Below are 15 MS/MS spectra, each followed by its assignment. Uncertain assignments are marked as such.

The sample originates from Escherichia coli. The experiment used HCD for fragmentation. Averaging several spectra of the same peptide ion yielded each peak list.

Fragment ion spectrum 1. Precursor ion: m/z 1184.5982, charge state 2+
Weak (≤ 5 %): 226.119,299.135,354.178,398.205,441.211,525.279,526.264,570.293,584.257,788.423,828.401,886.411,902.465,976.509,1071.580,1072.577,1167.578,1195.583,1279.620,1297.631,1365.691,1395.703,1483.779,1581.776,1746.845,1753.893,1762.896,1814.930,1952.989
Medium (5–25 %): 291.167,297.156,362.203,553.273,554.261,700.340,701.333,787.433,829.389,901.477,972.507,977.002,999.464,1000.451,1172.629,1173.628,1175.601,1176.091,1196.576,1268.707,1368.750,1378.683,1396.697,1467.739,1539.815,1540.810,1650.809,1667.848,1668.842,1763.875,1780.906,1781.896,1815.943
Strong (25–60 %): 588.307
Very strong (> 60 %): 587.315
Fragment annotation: internal PQ 226.119 | y3 291.167 | internal PQA 297.156 | b3-H2O 299.135 | internal PQAG 354.178 | y4 362.203 | b4-H2O 398.205 | internal PQAGS 441.211 | a5 525.279 | b5 553.273 | y6-NH3 570.293 | y6 587.315 | b6 700.340 | y8 787.433 | y8 iso1 788.423 | b7 828.401 | y9 901.477 | y9 iso1 902.465 | y10 972.507 | y19^2 977.002 | b9 1000.451 | y11 1071.580 | y11 iso1 1072.577 | y12 1172.629 | y12 iso1 1173.628 | prec-H2O^2 1175.601 | prec-NH3^2 1176.091 | b11 1196.576 | b12-H2O 1279.620 | b12 1297.631 | y14 1368.750 | b13-H2O 1378.683 | b13 1396.697 | b14 1467.739 | y15 1483.779 | y16 1540.810 | b15 1581.776 | b16-H2O 1650.809 | a17 1753.893 | b17-H2O 1763.875 | b17 1781.896 | y18 1815.943 | y19 1952.989
Ranking: {"SQTVHFQGN(deam)PVTVANSIPQAGSK": "very high, 98%"}
Share of listed intensity explained: 70% | From protein: Thiol peroxidase (tpx, P0A862) | Taxon: Escherichia coli

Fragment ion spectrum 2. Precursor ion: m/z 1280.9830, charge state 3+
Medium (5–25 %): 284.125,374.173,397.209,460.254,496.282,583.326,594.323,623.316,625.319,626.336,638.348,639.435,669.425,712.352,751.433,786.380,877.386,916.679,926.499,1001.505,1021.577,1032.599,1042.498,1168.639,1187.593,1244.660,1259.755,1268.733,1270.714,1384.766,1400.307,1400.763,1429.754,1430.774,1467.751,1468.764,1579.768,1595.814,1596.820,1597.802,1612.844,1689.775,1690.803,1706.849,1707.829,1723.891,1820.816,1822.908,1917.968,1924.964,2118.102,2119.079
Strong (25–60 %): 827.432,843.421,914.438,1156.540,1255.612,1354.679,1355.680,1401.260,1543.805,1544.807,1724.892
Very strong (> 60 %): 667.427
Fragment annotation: internal PFE 374.173 | y4 460.254 | y5 623.316 | a6 639.435 | b6 667.427 | y6 786.380 | y7 843.421 | y8 914.438 | b17-NH3^2 1001.505 | b9 1021.577 | y9 1042.498 | y10 1156.540 | b10 1168.639 | b20^2 1187.593 | y11 1255.612 | y12 1354.679 | y12 iso1 1355.680 | b12 1429.754 | b12 iso1 1430.774 | y13 1467.751 | y13 iso1 1468.764 | b13 1544.807 | y14 1595.814 | y14 iso1 1596.820 | y14 iso2 1597.802 | y15-NH3 1706.849 | y15-NH3 iso1 1707.829 | y15 1723.891 | y15 iso1 1724.892 | y16 1822.908 | b16 1917.968 | b18 2118.102 | b18 iso1 2119.079
Ranking: {"RQLGLVPQEFNFN(deam)PFETVQQIVVNQAGYYGVER": "moderate, 65%", "RQLGLVPQEFN(deam)FNPFETVQQIVVNQAGYYGVER": "very low, 35%"}
From protein: Uncharacterized ABC transporter ATP-binding protein YadG (yadG, P36879) | Taxon: Escherichia coli

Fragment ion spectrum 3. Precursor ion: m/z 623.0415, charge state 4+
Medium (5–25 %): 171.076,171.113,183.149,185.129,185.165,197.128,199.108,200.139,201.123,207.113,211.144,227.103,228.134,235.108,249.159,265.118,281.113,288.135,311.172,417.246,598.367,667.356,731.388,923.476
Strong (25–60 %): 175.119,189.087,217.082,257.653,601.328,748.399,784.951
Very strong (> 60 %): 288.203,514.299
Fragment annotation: y1 175.119 | a2 189.087 | internal PV 197.128 | internal PE-CO 199.108 | internal VQ-CO 200.139 | internal FS-CO 207.113 | b2 217.082 | internal PE 227.103 | internal VQ 228.134 | internal FS 235.108 | y4^2 257.653 | y2 288.203 | y3 417.246 | y4 514.299 | y5 601.328 | internal PVFSHV 667.356 | y6 748.399
Ranking: {"SEYEYPVFSHVQAGM(ox)FSPELR": "high, 90%"}
Share of listed intensity explained: 67%

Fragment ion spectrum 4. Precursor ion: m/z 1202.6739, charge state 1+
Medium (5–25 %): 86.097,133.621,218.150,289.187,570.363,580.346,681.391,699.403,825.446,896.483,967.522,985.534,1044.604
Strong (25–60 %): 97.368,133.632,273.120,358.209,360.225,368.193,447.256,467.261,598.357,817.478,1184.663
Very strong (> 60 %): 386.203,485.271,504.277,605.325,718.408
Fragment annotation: L/I immonium 86.097 | y2 218.150 | b4 273.120 | y3 289.187 | a5 358.209 | y4 360.225 | b5 386.203 | y5 447.256 | b6 485.271 | y6 504.277 | a7 570.363 | b7-H2O 580.346 | b7 598.357 | y7 605.325 | b8-H2O 681.391 | b8 699.403 | y8 718.408 | y9 817.478 | b10-H2O 825.446 | b11-H2O 896.483 | b12-H2O 967.522 | b12 985.534 | y12 1044.604 | prec-H2O 1184.663
Ranking: {"SAGGIVLTGSAAAK": "very high, 99%"}
Share of listed intensity explained: 84% | From protein: Co-chaperonin GroES (groES, P0A6F9) | Taxon: Escherichia coli

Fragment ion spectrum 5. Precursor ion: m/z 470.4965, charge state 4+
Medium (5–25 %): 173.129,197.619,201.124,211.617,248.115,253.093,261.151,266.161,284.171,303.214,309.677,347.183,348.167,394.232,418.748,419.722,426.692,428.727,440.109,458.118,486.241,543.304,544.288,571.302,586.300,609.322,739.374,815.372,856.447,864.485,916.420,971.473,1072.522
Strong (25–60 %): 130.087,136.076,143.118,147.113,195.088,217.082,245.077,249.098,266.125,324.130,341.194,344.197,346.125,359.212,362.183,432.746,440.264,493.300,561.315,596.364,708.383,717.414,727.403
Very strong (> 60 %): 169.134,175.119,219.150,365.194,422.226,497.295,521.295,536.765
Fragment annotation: y1-NH3 130.087 | y1 147.113 | b3^2 211.617 | b4^2 261.151 | y2-H2O 266.161 | y2 284.171 | b5^2 309.677 | y3 341.194 | internal PVF 344.197 | internal TDE 346.125 | b6^2 359.212 | y13^4 365.194 | a3 394.232 | b3 422.226 | b7^2 432.746 | y4 440.264 | a4 493.300 | b4 521.295 | y5 571.302 | b6 717.414 | y7 815.372 | b7 864.485 | y8 916.420
Ranking: {"RQHVPVFVTDEMVGHK": "very high, 99%"}
Share of listed intensity explained: 38% | From protein: Small ribosomal subunit protein uS19 (rpsS, P0A7U3) | Taxon: Escherichia coli

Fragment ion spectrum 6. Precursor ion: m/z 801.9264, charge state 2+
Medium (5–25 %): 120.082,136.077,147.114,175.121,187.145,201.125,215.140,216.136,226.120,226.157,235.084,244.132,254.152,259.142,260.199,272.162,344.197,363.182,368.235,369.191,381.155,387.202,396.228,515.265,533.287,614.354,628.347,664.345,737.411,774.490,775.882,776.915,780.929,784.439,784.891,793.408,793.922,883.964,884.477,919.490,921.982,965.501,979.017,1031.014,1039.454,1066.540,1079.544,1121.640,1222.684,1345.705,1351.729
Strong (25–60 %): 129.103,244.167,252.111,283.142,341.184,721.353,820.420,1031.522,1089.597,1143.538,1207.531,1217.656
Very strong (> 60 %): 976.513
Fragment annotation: y1 175.121 | y3 363.182 | internal VVGM 387.202 | y5 533.287 | y7 721.353 | y14^2 737.411 | y8 820.420 | y9 919.490 | y10 976.513 | y11 1089.597 | y12 1217.656 | y13 1345.705
Ranking: {"(ac)-SKQQIGVVGMAVMGR": "very high, 99%"}
Share of listed intensity explained: 28% | From protein: 6-phosphogluconate dehydrogenase, decarboxylating (gnd, P00350) | Taxon: Escherichia coli

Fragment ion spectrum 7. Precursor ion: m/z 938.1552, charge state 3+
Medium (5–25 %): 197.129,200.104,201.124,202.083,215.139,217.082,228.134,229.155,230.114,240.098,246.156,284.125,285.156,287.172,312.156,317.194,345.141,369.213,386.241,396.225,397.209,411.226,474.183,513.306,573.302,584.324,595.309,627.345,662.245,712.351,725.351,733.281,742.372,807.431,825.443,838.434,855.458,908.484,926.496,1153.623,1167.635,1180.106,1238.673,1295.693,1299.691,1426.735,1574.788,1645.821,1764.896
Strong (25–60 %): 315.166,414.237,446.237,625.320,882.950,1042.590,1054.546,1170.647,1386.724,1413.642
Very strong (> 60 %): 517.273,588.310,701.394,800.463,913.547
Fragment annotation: internal AQ 200.104 | b3 202.083 | internal SE 217.082 | internal GGL 228.134 | y2 246.156 | a4 287.172 | b4 315.166 | y3 317.194 | internal SEQ 345.141 | a5 386.241 | b5-H2O 396.225 | b5 414.237 | y4 446.237 | internal SEQE 474.183 | b6 513.306 | y5 517.273 | y6 588.310 | b7 627.345 | y7 701.394 | b8-NH3 725.351 | b8 742.372 | y8 800.463 | b9-NH3 838.434 | b9 855.458 | b10-H2O 908.484 | y9 913.547 | b10 926.496 | y10 1042.590 | b11 1054.546 | y11-NH3 1153.623 | b12 1167.635 | y11 1170.647 | b13 1238.673 | b14 1295.693 | y12 1299.691 | y13 1386.724 | b15 1426.735 | y15 1574.788 | y16 1645.821
Ranking: {"SGGLVVNDIAQLAGMSEQEIVLAAEAAR": "very high, 99%"}
Share of listed intensity explained: 74%

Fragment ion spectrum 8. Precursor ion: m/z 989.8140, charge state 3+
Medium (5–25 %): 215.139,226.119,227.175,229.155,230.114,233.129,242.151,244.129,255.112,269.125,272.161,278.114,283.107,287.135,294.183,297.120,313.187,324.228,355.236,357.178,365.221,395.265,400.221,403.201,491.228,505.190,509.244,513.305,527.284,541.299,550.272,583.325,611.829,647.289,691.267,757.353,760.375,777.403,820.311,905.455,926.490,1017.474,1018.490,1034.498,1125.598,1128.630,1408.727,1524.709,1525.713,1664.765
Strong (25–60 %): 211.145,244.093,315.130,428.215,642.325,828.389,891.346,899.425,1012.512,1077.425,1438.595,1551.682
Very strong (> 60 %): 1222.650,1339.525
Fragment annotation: internal ADG 244.093 | b3 272.161 | internal GGY 278.114 | y2 294.183 | internal AADG 315.130 | internal PLI 324.228 | internal N(deam)LQ 357.178 | y3 365.221 | internal PLIA 395.265 | b4 403.201 | internal PYFT 509.244 | b5 550.272 | y12^2 611.829 | y6 642.325 | b6-H2O 647.289 | y7 757.353 | b7-H2O 760.375 | y8 828.389 | y9 899.425 | y10 1012.512 | b9-H2O 1017.474 | b9-H2O iso1 1018.490 | y11 1125.598 | y12 1222.650
Ranking: {"SALMFN(deam)LQEPYFTW(ox)PLIAADGGYAFK": "high, 90%", "SALMFN(deam)LQEP(ox)YFTWPLIAADGGYAFK": "very low, 10%"}
Share of listed intensity explained: 41% | From protein: Maltose/maltodextrin-binding periplasmic protein (malE, P0AEX9) | Taxon: Escherichia coli

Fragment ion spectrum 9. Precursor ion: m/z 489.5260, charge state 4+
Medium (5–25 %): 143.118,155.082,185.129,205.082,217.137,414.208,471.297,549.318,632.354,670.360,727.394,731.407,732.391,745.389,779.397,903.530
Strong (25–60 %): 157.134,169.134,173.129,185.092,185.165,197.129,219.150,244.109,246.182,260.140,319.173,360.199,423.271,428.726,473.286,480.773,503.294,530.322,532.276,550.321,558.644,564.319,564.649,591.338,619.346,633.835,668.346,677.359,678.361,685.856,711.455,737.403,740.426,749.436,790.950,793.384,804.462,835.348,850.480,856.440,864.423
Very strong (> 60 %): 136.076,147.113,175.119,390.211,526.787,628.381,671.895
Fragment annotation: none
Ranking: no peptide assigned

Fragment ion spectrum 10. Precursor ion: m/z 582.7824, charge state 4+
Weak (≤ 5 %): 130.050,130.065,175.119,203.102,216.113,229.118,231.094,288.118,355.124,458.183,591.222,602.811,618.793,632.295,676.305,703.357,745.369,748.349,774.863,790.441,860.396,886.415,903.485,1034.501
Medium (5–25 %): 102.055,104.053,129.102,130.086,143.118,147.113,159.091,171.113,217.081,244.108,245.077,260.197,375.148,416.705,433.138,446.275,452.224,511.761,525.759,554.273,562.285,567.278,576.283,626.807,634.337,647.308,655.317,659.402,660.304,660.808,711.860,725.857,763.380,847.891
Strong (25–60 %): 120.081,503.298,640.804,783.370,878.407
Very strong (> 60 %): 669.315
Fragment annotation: E immonium 102.055 | M immonium 104.053 | F immonium 120.081 | y1-H2O 129.102 | y1-NH3 130.086 | internal GL-CO 143.118 | y1 147.113 | W immonium 159.091 | internal GL 171.113 | internal TE-CO 203.102 | internal GW-CO 216.113 | internal DE-CO 217.081 | internal LD 229.118 | internal TE 231.094 | internal GW 244.108 | internal DE 245.077 | y2 260.197 | internal TEG 288.118 | internal MGW 375.148 | b6^2 416.705 | internal DEMG 433.138 | y3 446.275 | b7^2 452.224 | y4 503.298 | b8^2 525.759 | b9-H2O^2 567.278 | b9^2 576.283 | b10-NH3^2 632.295 | y5 634.337 | b10^2 640.804 | b11-H2O^2 660.304 | b11-H2O^2 iso1 660.808 | b11^2 669.315 | b5 703.357 | b12^2 725.857 | y6-H2O 745.369 | y6 763.380 | b13-NH3^2 774.863 | b13^2 783.370 | b14^2 847.891 | y7-H2O 860.396 | y7 878.407 | b7-NH3 886.415
Ranking: {"RFNREEAFTEGLDEMGWLK": "very high, 99%"}
Share of listed intensity explained: 84% | From protein: Trimethylamine-N-oxide reductase 1 (torA, P33225) | Taxon: Escherichia coli

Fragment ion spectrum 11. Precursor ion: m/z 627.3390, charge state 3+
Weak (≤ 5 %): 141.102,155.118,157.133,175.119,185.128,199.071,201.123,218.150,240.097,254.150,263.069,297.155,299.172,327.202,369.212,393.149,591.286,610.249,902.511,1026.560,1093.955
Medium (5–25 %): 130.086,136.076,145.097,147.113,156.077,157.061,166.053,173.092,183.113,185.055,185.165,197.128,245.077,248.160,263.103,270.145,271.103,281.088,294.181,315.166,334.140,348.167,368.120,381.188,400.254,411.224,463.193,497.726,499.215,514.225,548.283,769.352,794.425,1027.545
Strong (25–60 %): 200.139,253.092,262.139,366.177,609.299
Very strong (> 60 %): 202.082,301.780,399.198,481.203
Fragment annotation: y1-NH3 130.086 | Y immonium 136.076 | y1 147.113 | b2-NH3 185.055 | b2 202.082 | y2 248.160 | b3-H2O 297.155 | b3 315.166 | y3 411.224 | y4 548.283 | y8 902.511
Ranking: {"SNIVALNEHAAVLHYTK": "high, 90%"}
Share of listed intensity explained: 19% | From protein: Xaa-Pro dipeptidase (pepQ, P21165) | Taxon: Escherichia coli

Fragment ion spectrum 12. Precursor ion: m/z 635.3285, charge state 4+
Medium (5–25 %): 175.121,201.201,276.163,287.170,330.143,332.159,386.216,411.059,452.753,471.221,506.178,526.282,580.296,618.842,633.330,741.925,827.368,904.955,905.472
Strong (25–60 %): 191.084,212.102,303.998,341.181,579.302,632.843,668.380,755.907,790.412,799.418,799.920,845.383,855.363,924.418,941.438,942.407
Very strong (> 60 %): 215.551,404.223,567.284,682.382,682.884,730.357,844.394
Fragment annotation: y1 175.121 | a2 191.084 | internal PN 212.102 | y2 276.163 | b3 332.159 | y3-H2O 386.216 | y3 404.223 | y7^2 471.221 | y4 567.284 | b5-H2O 579.302 | b5-NH3 580.296 | b11^2 632.843 | b12^2 682.382 | b12^2 iso1 682.884 | y5 730.357 | b13^2 755.907 | b14-H2O^2 790.412 | b14^2 799.418 | b14^2 iso1 799.920 | y6-NH3 827.368 | y6 844.394 | y6 iso1 845.383 | b16^2 904.955 | b16^2 iso1 905.472 | y7-NH3 924.418 | y7 941.438
Ranking: {"SMIKHEATRPLVFSPNYYQTR": "very high, 99%"}
Share of listed intensity explained: 72% | From protein: Chain length determinant protein (wzzB, P76372) | Taxon: Escherichia coli

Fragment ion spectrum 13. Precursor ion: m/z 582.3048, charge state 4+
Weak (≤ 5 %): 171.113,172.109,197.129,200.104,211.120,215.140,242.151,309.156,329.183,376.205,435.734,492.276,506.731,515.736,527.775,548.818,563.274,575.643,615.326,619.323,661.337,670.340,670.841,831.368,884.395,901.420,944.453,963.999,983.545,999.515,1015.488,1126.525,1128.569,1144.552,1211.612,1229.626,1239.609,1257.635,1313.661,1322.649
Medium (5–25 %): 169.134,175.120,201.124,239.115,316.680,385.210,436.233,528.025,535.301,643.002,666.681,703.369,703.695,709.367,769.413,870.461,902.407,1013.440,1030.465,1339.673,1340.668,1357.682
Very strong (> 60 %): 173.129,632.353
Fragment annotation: internal PV-CO 169.134 | internal QA-CO 172.109 | a2 173.129 | y1 175.120 | internal PV 197.129 | internal QA 200.104 | b2 201.124 | internal TH-CO 211.120 | internal LT 215.140 | internal TH 239.115 | internal IQ 242.151 | y5^2 316.680 | b3 329.183 | y6^2 385.210 | y7^2 435.734 | y3 436.233 | y8^2 492.276 | y4 535.301 | y9^2 548.818 | y14^3 575.643 | y5-NH3 615.326 | y15^3 619.323 | y5 632.353 | y16^3 643.002 | y17^3 666.681 | y18^3 709.367 | y6 769.413 | y7 870.461 | y16^2 963.999 | y8 983.545 | y17^2 999.515
Ranking: {"SIQAAMLRDDEILTHPVFNR": "very high, 99%"}
Share of listed intensity explained: 73%

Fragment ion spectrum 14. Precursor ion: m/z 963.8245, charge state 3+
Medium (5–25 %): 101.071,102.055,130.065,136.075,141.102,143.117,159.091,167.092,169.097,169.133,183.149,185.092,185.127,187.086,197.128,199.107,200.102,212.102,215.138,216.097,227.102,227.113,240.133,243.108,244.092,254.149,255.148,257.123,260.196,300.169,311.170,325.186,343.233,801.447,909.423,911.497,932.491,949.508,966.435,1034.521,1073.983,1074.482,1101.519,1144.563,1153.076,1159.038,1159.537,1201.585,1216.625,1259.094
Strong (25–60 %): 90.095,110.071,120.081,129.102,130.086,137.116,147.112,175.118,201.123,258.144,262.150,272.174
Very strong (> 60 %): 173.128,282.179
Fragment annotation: Q immonium 101.071 | E immonium 102.055 | y1-H2O 129.102 | y1-NH3 130.086 | Y immonium 136.075 | y1 147.112 | a2 173.128 | b2 201.123 | b3-H2O 240.133 | b3 258.144 | y2 260.196 | b20^2 1144.563 | b21^2 1201.585 | b22^2 1259.094
Ranking: {"SLGITN(deam)PEEIDRYSLRQEANNDILK": "low, 55%", "SLGITNPEEIDRYSLRQEAN(deam)NDILK": "very low, 30%", "SLGITNPEEIDRYSLRQEANN(deam)DILK": "very low, 5%"}
From protein: UPF0325 protein YaeH (yaeH, P62768) | Taxon: Escherichia coli

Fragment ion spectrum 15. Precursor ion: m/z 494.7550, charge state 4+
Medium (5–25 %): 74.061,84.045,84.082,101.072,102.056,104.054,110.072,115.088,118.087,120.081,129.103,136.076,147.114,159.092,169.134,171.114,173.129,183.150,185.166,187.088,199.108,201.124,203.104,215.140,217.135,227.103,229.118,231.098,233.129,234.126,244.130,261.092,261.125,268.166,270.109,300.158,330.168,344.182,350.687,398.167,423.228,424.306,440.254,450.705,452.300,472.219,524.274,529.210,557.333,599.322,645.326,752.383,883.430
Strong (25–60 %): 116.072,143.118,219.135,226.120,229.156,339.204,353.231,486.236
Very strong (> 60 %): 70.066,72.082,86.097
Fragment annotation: P immonium 70.066 | V immonium 72.082 | y1^2 74.061 | E-H2O immonium 84.045 | K-NH3 immonium 84.082 | L/I immonium 86.097 | Q immonium 101.072 | E immonium 102.056 | M immonium 104.054 | F immonium 120.081 | y1-H2O 129.103 | y1 147.114 | internal PGD 270.109 | internal EVT 330.168 | b3 353.231 | internal PGDQ 398.167 | y3 423.228 | a4 424.306 | b4 452.300 | y4 524.274 | internal PGDQM 529.210 | y6 752.383 | y7 883.430
Ranking: {"RPVVPGDQMIMEVTFEK": "high, 90%"}
Share of listed intensity explained: 45% | From protein: 3-hydroxyacyl-[acyl-carrier-protein] dehydratase FabZ (fabZ, P0A6Q6) | Taxon: Escherichia coli